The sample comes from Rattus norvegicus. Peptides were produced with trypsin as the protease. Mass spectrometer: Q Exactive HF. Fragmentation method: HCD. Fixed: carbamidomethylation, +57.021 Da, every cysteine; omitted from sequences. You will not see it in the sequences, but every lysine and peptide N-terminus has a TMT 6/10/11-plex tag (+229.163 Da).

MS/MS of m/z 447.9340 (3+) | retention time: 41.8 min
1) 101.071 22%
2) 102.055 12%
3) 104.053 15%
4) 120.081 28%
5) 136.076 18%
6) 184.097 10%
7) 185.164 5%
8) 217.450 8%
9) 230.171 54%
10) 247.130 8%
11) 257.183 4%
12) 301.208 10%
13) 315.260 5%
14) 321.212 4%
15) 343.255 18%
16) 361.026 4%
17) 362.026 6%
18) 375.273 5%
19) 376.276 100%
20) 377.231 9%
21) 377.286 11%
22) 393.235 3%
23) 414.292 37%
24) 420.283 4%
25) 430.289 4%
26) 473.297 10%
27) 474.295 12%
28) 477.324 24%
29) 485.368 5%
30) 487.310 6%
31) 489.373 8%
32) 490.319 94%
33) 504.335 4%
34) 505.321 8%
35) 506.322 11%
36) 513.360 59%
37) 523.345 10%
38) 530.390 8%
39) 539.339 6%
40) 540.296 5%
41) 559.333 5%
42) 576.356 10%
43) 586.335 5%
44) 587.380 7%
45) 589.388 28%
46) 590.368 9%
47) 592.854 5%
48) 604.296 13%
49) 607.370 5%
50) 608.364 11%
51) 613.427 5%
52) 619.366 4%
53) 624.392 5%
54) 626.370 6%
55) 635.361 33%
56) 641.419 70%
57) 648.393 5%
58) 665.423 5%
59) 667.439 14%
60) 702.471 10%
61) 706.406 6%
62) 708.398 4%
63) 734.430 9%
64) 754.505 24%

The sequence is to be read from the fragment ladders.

The 3+ precursor at m/z 447.9340 corresponds to a neutral mass of 1340.780 Da.

Here is the y series, read from the C-terminus and starting from water plus a proton (19.018):
y1 376.276: +357.258 = K(+229.16)
y2 477.324: +101.048 = T
y3 608.364: +131.040 = M
Taking the last y ion from MH+ leaves 733.42 = a gap (residues unknown)

b ladder as read from the N-terminus, with a proton (1.007) as the base:
b1 343.255: +342.248 = L/I with the terminal +229.16
b2 506.322: +163.067 = Y
b3 635.361: +129.039 = E
b4 734.430: +99.069 = V
Mass difference, last b ion to MH+ minus H2O: 589.35 = a gap (residues unknown)

Assigned peptide LYEVMTK, theoretical mass 1340.778 Da. Note that the steps do not separate L from I.

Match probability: 0.98
Ion assignments: 102.055 Imm-E; 104.053 Imm-M; 136.076 Imm-Y; 230.171 cleaved tag; 315.260 a1; 343.255 b1; 376.276 y1; 477.324 y2; 506.322 b2; 607.370 a3; 608.364 y3; 635.361 b3; 734.430 b4
Further peaks fit a co-eluting peptide: AIVQLVNK, 3+, precursor 448.30. Ions: 414.292 b2; 490.319 y2; 513.360 b3; 589.388 y3; 641.419 b4; 702.471 y4; 754.505 b5